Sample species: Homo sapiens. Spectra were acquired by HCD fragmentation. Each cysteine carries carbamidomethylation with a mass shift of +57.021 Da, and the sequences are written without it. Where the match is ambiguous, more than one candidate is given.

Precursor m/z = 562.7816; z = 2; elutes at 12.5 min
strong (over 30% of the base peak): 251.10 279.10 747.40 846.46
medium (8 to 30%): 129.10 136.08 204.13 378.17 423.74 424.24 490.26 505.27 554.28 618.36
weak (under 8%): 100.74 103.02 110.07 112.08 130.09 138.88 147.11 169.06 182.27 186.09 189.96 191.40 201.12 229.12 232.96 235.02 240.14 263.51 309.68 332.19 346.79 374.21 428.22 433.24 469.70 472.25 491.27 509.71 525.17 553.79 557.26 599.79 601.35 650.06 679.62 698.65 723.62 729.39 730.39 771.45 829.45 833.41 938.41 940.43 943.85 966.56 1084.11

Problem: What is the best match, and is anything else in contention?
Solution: DYVEKGTQGK 99%

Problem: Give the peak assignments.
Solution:
| m/z | ion |
|---|---|
| 129.10 | y1-H2O |
| 130.09 | y1-NH3 |
| 136.08 | imm Y |
| 147.11 | y1 |
| 186.09 | int. QG |
| 201.12 | int. VE-CO |
| 204.13 | y2 |
| 229.12 | int. VE |
| 251.10 | a2 |
| 279.10 | b2 |
| 309.68 | y6^2 |
| 332.19 | y3 |
| 378.17 | b3 |
| 423.74 | y8^2 |
| 433.24 | y4 |
| 472.25 | y5-H2O |
| 490.26 | y5 |
| 505.27 | y9^2 |
| 618.36 | y6 |
| 729.39 | y7-H2O |
| 747.40 | y7 |
| 846.46 | y8 |

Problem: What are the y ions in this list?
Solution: y1, y2, y3, y4, y5, y6, y7, y8 and y9.